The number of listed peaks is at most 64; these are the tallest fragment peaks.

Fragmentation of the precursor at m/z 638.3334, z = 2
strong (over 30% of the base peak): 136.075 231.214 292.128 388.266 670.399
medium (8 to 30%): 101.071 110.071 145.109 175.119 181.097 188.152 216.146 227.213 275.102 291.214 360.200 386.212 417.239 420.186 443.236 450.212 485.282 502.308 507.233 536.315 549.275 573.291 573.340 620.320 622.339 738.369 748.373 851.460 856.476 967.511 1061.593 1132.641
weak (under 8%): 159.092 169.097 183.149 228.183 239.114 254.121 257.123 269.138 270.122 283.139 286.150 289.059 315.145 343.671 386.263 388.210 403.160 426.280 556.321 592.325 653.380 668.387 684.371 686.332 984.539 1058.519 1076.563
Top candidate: YQQWPANPK(+144.10) [99%]
Mods: an iTRAQ 4-plex tag on K9
Chemical formula: C57[13C]3H86N15[15N]O15
Matched intensity: 51%
Backbone bonds with an ion: 7 of 8
Precursor neutral mass: 1274.652 Da
Stretches of unproven order: Y1-Q2
Assignments:
y1: 291.21
y2: 388.27
y3: 502.31
y4: 573.34
y5: 670.40
y6: 856.48
y7: 984.54
b2: 292.13
b3: 420.19
y3-17: 485.28
y4-17: 556.32
y7-17: 967.51
b2-17: 275.10
b3-17: 403.16
internal-PA: 169.10
internal-QQ: 257.12
internal-PAN: 283.14
internal-QW: 315.15
imm. Q: 101.07
imm. Y: 136.08
imm. W: 159.09
cleaved tag: 145.11

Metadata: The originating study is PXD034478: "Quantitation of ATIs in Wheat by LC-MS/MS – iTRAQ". Species in the dataset: Triticum aestivum and Triticum turgidum subsp. durum. Flour extracted with 50% 1-propanol/Tris/DTT (total extractable protein), acetone precipitation, trypsin digestion, iTRAQ 4-plex labelling, high-pH RP fractionation into 12 fractions, nanoLC on PepMap C18 with Q Exactive HF DDA. Sample details: material: wholemeal flour (grain); extract: total extractable protein (50% 1-propanol, Tris-HCl, DTT), tryptic peptides; itraq mix: control cultivar (114, 116) and ATI-silenced line (115, 117). Digested with trypsin. The instrument was Q Exactive HF.